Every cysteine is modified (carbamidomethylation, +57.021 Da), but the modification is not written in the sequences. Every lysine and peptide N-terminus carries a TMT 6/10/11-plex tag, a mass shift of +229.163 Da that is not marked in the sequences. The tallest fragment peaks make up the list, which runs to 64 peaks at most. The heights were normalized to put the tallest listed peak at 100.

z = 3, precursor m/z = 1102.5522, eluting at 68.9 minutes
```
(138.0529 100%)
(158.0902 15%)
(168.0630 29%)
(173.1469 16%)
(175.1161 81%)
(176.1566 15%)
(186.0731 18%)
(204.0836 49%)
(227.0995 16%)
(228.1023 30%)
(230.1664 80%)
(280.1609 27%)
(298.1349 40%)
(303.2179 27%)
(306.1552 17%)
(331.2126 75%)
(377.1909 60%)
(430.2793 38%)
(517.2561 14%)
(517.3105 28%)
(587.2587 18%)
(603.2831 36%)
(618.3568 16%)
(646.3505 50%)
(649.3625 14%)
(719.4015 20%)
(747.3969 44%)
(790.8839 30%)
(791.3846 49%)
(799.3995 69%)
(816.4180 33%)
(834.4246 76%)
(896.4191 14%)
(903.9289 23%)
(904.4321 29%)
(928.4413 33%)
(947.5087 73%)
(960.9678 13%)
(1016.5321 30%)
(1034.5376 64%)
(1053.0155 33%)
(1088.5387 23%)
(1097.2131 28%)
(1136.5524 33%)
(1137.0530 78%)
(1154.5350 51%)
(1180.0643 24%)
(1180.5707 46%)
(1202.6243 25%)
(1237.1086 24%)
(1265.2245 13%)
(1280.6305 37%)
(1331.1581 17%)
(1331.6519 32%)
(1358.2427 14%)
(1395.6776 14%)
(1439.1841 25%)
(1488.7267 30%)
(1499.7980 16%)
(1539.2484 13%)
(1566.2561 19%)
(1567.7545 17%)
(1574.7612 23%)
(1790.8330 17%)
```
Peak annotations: y1+ = 175.1161 | y2+ = 306.1552 | y3+ = 377.1909 | y5+ = 603.2831 | y7+ = 799.3995 | y8+ = 928.4413 | y10+ = 1154.5350 | y14++ = 790.8839 | y16++ = 903.9289 | y21++ = 1136.5524 | y22++ = 1180.0643 | b1+ = 331.2126 | b2+ = 430.2793 | b3+ = 517.3105 | b4+ = 646.3505 | b5+ = 747.3969 | b6+ = 834.4246 | b7+ = 947.5087 | b8+ = 1034.5376 | b10+ = 1202.6243 | b13+ = 1499.7980 | b28++ = 1566.2561 | y1-NH3+ = 158.0902 | b6-H2O+ = 816.4180 | b8-H2O+ = 1016.5321 | a1+ = 303.2179 | a4+ = 618.3568 | a5+ = 719.4015 | int. PE = 227.0995 | int. PEA = 298.1349 | intact tag = 230.1664 | y14++ isotope = 791.3846 | y16++ isotope = 904.4321 | y21++ isotope = 1137.0530 | y22++ isotope = 1180.5707
Best match: TVSETSLSPAPSLPEAAQRPEEPVPEAMR (confidence 0.99)
Modifications: only the fixed ones | Elemental formula: C139[13C]4H234N37[15N]O49S | Precursor mass error: -14.0 ppm | Explained intensity: 67% | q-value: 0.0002 | Species: Mus musculus | Measured neutral mass: 3304.635 Da

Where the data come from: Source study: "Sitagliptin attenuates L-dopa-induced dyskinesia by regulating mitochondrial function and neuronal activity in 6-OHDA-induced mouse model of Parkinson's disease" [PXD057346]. Species of origin: Mus musculus. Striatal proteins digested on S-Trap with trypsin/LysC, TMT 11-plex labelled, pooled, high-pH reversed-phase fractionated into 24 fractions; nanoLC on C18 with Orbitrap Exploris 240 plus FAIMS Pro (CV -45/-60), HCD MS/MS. Proteins were cut into peptides with trypsin. Mass spectrometer Orbitrap Exploris 240, fragmentation HCD.